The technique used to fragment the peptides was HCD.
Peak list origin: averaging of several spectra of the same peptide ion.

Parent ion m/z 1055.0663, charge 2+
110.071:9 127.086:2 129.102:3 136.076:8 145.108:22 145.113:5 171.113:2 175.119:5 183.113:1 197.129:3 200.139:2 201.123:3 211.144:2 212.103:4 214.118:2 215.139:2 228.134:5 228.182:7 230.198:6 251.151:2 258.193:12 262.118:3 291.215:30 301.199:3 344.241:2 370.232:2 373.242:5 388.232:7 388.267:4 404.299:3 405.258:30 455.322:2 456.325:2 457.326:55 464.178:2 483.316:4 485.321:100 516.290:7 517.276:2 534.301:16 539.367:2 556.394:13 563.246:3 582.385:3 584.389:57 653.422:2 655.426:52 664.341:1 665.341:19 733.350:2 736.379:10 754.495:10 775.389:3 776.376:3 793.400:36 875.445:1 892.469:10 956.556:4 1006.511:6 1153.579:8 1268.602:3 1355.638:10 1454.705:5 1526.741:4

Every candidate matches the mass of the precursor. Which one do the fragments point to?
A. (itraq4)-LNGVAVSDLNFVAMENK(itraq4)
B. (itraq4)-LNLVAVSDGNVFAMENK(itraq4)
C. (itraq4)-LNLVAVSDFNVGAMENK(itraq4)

C
The matched b and y ions number 6 for A, 15 for B and 18 for C.

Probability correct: 0.99
Annotated peaks: 145.108 is whole tag, 171.113 is int VA, 200.139 is int NL-CO, 214.118 is int NV, 228.134 is int NL, 230.198 is a1, 258.193 is b1, 262.118 is int FN, 291.215 is y1, 344.241 is a2, 388.232 is y2-NH3, 405.258 is y2, 457.326 is a3, 464.178 is int SDFN, 485.321 is b3, 516.290 is y3-H2O, 517.276 is y3-NH3, 534.301 is y3, 556.394 is a4, 584.389 is b4, 655.426 is b5, 665.341 is y4, 736.379 is y5, 754.495 is b6, 775.389 is y6-H2O, 776.376 is y6-NH3, 793.400 is y6, 875.445 is y7-NH3, 892.469 is y7, 956.556 is b8, 1006.511 is y8, 1153.579 is y9, 1268.602 is y10, 1355.638 is y11, 1454.705 is y12